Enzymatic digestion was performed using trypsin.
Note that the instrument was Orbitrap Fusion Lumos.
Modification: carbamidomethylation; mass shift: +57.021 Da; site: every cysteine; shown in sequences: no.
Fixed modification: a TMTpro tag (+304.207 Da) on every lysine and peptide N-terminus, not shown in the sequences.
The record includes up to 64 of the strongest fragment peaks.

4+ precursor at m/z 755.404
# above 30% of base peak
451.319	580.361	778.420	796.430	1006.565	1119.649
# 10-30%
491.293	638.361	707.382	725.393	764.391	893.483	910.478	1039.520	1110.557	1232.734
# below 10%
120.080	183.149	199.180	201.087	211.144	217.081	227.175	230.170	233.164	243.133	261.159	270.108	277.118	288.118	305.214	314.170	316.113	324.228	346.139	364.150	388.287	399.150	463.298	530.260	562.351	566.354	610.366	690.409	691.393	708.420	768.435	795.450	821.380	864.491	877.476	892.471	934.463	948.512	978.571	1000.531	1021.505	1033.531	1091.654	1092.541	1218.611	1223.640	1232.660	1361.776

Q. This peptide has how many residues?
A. Number of residues: 21.

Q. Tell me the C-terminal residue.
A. It is lysine (K).

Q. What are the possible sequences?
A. WFSAPLLLEASEFLAEDSQEK (prob. 99%)

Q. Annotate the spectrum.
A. {"120.080": "imm(F)", "183.149": "PL-CO internal", "199.180": "LL-CO internal", "201.087": "EA internal", "211.144": "PL internal", "217.081": "SE internal", "227.175": "LL internal", "233.164": "FL-CO internal", "243.133": "LE internal", "261.159": "FL internal", "270.108": "EAS-H2O internal", "277.118": "EF internal", "288.118": "EAS internal", "305.214": "cleaved tag", "314.170": "LEA internal", "316.113": "AED internal", "324.228": "PLL internal", "346.139": "SEF-H2O internal", "364.150": "SEF internal", "451.319": "y1+", "463.298": "a1+", "491.293": "b1+", "562.351": "y2-H2O+", "566.354": "PLLLE internal", "580.361": "y2+", "610.366": "a2+", "638.361": "b2+", "690.409": "y3-H2O+", "691.393": "y3-NH3+", "707.382": "b3-H2O+", "708.420": "y3+", "725.393": "b3+", "768.435": "a4+", "778.420": "b4-H2O+", "795.450": "y4+", "796.430": "b4+", "892.471": "y5-H2O+", "893.483": "b5+", "910.478": "y5+", "978.571": "a6+", "1006.565": "b6+", "1021.505": "y6-H2O+", "1039.520": "y6+", "1091.654": "a7+", "1092.541": "y7-H2O+", "1110.557": "y7+", "1119.649": "b7+", "1223.640": "y8+", "1232.734": "b8+", "1361.776": "b9+"}
Probably co-isolated: QMAEIAVNAVLTVADMER, 3+, precursor 755.73. Ions: b4+ 764.391, y7+ 821.380, b5+ 877.476, y8+ 934.463, b6+ 948.512, y9+ 1033.531, y11+ 1218.611, b9+ 1232.660